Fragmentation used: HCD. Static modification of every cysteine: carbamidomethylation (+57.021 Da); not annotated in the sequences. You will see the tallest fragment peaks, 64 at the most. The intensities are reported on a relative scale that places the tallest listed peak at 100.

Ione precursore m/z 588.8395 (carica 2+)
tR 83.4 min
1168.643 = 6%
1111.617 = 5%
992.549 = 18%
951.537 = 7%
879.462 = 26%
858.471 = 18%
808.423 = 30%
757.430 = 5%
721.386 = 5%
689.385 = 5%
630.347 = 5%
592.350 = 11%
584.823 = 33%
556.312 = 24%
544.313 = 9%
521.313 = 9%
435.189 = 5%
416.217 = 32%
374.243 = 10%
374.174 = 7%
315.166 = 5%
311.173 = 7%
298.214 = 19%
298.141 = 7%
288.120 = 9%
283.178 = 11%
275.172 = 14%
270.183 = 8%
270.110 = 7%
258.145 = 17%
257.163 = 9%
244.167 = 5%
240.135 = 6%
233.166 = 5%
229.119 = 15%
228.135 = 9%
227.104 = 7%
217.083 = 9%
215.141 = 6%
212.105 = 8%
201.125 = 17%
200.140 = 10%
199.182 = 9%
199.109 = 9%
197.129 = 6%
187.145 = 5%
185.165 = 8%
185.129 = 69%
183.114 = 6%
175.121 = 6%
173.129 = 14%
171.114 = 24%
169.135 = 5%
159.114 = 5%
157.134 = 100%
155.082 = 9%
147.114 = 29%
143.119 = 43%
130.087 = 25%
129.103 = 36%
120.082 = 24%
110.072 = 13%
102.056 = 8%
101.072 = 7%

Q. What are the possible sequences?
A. AILASEAFVQK (confidence 0.99)

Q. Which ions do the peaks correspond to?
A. y1 +K 147.114, y2 +Q 275.172, y3 +V 374.243, y4 +F 521.313, y5 +A 592.350, y6 +E 721.386, y7 +S 808.423, y8 +A 879.462, y9 +L 992.549, b2 +AI 185.129, b3 +L 298.214, y1-H2O 129.103, y1-NH3 130.087, y2-H2O 257.163, y2-NH3 258.145, y10-H2O(2+) 544.313, a2 157.134, internal VQ-CO 200.140, internal SE 217.083, internal VQ 228.135, internal ASE-H2O 270.110, internal ASE 288.120, internal SEAF 435.189, imm Q 101.072, imm E 102.056, imm F 120.082

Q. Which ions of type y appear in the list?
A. y1, y2, y3, y4, y5, y6, y7, y8 and y9.

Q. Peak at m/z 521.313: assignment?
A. The peak at m/z 521.313 comes from y4, that is, the last 4 residues (FVQK), charge 1+.

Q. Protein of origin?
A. Sterol carrier protein 2 (SCP2, P22307), residues 234 to 244.